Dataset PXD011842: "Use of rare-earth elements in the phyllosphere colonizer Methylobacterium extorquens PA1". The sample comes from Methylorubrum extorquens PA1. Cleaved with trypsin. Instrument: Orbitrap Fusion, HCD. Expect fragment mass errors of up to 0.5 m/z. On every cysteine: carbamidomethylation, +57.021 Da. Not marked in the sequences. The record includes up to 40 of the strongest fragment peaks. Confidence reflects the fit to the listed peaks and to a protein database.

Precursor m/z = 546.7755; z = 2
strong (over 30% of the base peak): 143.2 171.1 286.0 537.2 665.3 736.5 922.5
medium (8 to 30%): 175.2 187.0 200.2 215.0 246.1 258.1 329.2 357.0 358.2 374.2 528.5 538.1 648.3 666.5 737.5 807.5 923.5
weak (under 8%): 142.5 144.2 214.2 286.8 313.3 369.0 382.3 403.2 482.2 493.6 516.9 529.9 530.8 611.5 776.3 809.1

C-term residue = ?
Arginine, symbol R.

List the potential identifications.
AVDAAQYQAR - confident

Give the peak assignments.
a2: 143.2
b2: 171.1
y1: 175.2
y2: 246.1
a3: 258.1
b3: 286.0
a4: 329.2
b4: 357.0
y6^2: 369.0
y3: 374.2
y4: 537.2
y5-NH3: 648.3
y5: 665.3
y5 M+1: 666.5
y6: 736.5
y6 M+1: 737.5
y7: 807.5
y8: 922.5
y8 M+1: 923.5

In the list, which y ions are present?
y1, y2, y3, y4, y5, y6, y7 and y8.

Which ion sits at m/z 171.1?
The ion b2 accounts for m/z 171.1: the first 2 residues (AV), charge 1+.